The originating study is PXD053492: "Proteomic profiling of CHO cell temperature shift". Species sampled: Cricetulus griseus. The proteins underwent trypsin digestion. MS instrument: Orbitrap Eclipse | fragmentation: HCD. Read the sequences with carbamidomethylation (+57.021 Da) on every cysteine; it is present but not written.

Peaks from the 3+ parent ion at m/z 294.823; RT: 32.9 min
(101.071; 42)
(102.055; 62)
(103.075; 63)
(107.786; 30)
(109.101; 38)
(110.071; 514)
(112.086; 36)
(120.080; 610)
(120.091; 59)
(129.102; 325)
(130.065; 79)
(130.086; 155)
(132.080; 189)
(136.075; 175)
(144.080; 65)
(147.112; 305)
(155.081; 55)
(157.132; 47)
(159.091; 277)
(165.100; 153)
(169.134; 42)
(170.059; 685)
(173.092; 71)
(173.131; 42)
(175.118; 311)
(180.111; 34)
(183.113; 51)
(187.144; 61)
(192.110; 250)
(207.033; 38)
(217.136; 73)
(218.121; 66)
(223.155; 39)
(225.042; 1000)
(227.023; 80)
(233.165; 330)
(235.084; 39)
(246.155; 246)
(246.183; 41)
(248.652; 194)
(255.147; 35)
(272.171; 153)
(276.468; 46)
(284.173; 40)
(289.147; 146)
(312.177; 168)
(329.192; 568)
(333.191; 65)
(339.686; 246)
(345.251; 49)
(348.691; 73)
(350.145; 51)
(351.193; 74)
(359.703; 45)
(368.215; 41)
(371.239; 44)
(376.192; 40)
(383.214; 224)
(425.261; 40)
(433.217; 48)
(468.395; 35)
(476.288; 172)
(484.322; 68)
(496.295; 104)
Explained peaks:
175.118,y1 +R
246.155,y2 +A
383.214,y3 +H
192.110,y3 2+
496.295,y4 +L
248.652,y4 2+
284.173,y5 2+ +A
348.691,y6 2+ +E
339.686,y6-H2O 2+
289.147,precursor-NH3 3+
102.055,immonium E
110.071,immonium H
112.086,immonium R-NH3
159.091,immonium W
Likeliest peptide: WEALHAR (prob. 99%)
Modified residues: none
Chemical formula: C40H59N13O10
Theoretical neutral mass: 881.4508 Da
Protein's organism: Cricetulus griseus
Observed mass: 881.447 Da
Residues the ladder does not order: none